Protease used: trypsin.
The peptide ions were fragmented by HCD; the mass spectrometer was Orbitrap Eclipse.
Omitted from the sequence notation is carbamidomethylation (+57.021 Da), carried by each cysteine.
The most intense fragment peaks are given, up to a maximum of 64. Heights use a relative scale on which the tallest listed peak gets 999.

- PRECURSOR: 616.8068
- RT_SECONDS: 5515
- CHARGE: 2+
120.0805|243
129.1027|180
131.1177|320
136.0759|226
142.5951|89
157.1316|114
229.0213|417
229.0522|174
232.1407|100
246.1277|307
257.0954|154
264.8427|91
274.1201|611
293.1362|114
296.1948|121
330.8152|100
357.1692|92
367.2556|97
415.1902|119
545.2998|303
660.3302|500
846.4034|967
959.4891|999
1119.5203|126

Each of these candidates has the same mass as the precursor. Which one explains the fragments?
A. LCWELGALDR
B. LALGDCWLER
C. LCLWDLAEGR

Option C: LCLWDLAEGR.

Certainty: very high
Fragment annotation:
959.4891 → y8
846.4034 → y7
274.1201 → b2
660.3302 → y6
246.1277 → a2
545.2998 → y5
1119.5203 → y9
415.1902 → y4-17
232.1407 → y2